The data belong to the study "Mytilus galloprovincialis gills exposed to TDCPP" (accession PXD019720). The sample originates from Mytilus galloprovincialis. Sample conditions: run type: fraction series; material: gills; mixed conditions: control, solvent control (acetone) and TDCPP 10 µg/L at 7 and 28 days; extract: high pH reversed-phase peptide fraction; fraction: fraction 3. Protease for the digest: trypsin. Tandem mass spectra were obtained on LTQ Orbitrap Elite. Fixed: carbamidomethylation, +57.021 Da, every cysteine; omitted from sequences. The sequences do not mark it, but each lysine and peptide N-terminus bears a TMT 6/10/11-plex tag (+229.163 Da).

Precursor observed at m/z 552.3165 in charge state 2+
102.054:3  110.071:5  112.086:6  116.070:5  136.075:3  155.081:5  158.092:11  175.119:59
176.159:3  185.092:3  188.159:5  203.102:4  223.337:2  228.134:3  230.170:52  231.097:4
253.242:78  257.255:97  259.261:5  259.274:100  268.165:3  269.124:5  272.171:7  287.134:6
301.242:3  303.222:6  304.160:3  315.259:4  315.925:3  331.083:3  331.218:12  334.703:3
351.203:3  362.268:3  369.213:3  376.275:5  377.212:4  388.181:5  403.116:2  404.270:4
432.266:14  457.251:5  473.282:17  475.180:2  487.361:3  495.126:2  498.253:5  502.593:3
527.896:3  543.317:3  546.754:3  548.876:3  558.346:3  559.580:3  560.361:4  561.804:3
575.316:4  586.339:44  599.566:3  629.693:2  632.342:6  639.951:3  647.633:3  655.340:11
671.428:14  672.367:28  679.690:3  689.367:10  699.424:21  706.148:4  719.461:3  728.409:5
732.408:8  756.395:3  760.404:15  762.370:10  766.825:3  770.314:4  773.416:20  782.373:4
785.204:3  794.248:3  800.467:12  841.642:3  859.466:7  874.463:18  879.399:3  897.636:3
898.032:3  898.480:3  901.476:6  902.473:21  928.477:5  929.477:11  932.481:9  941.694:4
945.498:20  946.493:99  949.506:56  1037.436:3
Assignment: TTPGLTER, probability 99%
Mods: only the fixed ones
Precursor mass error: -0.1 ppm
Cleavages seen: 7 of 7
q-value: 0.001
Protein match: Lysyl-tRNA synthetase, class II (MGAL_10B014535, A0A8B6DHK3)
Protein positions: 206-213
Species: Mytilus galloprovincialis
Precursor neutral mass: 1102.618 Da
Order not shown by the fragments: none
Fragment matches: 102.054 -> immonium E, 112.086 -> immonium R-17, 158.092 -> y1-17, 175.119 -> y1, 230.170 -> intact tag, 268.165 -> int PGL, 287.134 -> y2-17, 303.222 -> a1, 304.160 -> y2, 331.218 -> b1, 369.213 -> int TPGL, 388.181 -> y3-17, 404.270 -> a2, 432.266 -> b2, 498.253 -> int PGLTE, 558.346 -> a4, 575.316 -> y5, 586.339 -> b4, 655.340 -> y6-17, 671.428 -> a5, 672.367 -> y6, 699.424 -> b5, 756.395 -> y7-17, 773.416 -> y7, 800.467 -> b6